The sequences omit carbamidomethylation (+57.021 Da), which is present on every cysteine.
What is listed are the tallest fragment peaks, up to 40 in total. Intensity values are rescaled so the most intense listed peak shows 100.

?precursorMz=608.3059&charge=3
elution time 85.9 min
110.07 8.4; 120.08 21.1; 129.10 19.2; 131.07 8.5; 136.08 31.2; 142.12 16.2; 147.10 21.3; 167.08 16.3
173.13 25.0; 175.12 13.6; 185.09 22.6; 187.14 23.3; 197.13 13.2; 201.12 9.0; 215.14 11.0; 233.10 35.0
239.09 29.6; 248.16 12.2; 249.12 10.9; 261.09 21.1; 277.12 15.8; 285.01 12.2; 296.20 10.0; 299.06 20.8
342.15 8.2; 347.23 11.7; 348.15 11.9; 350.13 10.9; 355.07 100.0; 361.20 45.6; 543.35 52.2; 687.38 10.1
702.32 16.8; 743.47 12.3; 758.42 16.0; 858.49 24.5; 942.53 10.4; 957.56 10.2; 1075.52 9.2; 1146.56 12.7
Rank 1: LTDAYLAASSKPEDWR
Confidence: highly likely, 90%
Molecular formula: C81H123N21O27 | Source protein: Uncharacterized protein (CHLRE_09g392282v5, A0A2K3DE97) | Location: 3688-3703 | Measured neutral mass: 1821.896 Da
Peaks accounted for: 175.12 y1, 361.20 y2, 702.32 y5, 1075.52 y9, 1146.56 y10, 215.14 b2, 197.13 b2-H2O, 187.14 a2, 350.13 int. DAY, 136.08 imm. Y

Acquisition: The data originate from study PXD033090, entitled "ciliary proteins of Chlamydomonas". Sample: Chlamydomonas reinhardtii. Sample conditions: strain: 21gr (CC-1690, mt+); genotype: wild type; material: cilia. Proteolysis: trypsin. MS/MS on Q Exactive HF, fragmentation by HCD.